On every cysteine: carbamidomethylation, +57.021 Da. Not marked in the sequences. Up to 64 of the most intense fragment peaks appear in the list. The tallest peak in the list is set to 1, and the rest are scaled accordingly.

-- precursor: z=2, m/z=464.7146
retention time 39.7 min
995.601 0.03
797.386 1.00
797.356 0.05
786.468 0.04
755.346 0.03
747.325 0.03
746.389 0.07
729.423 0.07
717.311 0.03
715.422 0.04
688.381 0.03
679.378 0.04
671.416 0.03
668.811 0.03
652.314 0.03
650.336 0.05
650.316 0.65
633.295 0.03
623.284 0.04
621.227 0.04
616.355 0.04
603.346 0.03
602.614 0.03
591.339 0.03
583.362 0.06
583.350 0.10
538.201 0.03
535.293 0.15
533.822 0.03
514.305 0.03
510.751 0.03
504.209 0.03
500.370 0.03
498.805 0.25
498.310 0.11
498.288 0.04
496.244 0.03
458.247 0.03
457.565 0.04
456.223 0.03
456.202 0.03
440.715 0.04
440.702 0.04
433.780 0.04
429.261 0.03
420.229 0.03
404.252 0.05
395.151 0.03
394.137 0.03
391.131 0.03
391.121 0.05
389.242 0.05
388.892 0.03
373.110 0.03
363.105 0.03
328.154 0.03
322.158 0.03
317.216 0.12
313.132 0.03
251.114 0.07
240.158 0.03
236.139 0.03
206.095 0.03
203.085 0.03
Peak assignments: 317.216 y3+ +GIK | 404.252 y4+ +S | 535.293 y5+ +M | 650.316 y6+ +D | 797.386 y7+ +F | 394.137 b3+ +MFD | 633.295 y6-NH3+ | 456.202 prec-NH3++ | 391.131 internal DMSG
Putative peptide: MFDMSGIK, probability 99%
Theoretical neutral mass: 927.4194 Da
Share of listed intensity explained: 47%
Neutral mass: 927.415 Da
Stretches of unproven order: G6-K8

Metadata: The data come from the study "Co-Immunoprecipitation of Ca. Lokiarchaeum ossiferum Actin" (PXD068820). The sample under study is from Candidatus Lokiarchaeum ossiferum. Sample details: material: formaldehyde-crosslinked cell lysate; treatment: IgG beads (control); extract: immunoprecipitation, on-bead digest. Digestion: trypsin. Measurements were performed with timsTOF HT as the instrument.